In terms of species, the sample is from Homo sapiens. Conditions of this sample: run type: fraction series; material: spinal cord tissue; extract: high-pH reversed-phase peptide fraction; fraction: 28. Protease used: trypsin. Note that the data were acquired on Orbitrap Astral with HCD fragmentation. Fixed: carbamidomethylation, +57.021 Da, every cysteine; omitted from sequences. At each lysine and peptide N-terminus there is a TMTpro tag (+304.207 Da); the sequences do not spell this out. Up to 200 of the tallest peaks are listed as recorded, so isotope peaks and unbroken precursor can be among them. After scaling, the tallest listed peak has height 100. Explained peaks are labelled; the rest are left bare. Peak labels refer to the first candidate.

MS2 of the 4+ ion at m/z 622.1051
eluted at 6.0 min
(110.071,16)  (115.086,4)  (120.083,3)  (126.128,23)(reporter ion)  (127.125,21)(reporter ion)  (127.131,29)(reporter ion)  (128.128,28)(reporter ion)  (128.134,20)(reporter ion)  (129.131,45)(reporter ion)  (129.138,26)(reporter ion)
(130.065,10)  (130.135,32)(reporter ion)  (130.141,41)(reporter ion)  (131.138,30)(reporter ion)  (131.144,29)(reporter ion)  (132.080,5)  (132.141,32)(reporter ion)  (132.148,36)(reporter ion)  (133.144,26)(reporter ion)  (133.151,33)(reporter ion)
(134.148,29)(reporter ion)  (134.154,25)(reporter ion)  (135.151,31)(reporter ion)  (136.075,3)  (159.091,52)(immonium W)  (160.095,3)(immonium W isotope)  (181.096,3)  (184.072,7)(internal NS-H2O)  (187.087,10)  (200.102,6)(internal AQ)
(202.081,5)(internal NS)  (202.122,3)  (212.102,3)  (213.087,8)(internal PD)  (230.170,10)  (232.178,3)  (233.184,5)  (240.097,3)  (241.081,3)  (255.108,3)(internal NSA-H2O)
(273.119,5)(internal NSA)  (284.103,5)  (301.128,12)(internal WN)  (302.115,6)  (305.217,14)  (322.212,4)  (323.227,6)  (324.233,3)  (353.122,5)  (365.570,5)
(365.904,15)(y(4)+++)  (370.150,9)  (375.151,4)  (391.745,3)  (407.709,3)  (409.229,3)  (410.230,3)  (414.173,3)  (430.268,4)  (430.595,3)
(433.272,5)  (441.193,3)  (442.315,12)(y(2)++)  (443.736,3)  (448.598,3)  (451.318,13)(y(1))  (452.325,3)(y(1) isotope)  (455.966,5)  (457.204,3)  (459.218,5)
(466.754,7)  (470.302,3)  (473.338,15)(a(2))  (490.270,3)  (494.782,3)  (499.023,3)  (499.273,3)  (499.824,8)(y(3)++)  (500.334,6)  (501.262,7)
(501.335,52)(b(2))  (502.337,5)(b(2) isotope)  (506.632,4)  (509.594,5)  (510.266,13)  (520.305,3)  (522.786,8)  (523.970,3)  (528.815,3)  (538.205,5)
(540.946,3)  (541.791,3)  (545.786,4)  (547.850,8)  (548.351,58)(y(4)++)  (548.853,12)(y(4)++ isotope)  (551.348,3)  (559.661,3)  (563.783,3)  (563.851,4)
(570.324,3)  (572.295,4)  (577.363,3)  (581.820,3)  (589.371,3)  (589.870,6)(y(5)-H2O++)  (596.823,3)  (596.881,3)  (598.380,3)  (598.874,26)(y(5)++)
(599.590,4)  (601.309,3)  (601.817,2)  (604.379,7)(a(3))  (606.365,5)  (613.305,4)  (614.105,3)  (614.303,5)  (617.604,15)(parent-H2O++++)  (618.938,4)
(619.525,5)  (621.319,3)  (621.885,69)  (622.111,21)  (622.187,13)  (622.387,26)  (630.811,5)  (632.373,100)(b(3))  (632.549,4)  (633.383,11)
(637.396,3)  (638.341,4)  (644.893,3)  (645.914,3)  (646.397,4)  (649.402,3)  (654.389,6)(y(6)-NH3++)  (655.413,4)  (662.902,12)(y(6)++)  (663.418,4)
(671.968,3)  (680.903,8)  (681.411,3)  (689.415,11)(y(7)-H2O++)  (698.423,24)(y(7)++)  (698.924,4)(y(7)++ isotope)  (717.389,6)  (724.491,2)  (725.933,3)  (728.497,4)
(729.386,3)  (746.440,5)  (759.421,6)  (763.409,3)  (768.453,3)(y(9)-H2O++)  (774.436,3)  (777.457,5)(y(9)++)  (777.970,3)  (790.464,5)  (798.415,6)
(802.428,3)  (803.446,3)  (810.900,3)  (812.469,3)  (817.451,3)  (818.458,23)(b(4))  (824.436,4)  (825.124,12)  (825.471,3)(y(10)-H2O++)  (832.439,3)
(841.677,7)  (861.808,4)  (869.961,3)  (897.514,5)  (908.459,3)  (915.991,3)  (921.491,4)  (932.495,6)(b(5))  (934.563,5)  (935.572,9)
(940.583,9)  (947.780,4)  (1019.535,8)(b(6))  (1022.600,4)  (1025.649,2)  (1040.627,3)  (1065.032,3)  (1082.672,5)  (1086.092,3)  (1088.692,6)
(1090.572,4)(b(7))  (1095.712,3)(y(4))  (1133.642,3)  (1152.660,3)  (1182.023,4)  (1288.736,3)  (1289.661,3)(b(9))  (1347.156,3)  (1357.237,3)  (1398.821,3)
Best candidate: PVMWNSAAQTPDKK
Confidence: very strong
Other possibilities: none
Modified residues: only the fixed ones
Molecular formula: C93[13C]21H184N22[15N]6O30S
Monoisotopic mass: 2484.3981 Da
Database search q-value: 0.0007
From protein: Raftlin-2 (RFTN2, Q52LD8)
Location: 400-413
Organism: Homo sapiens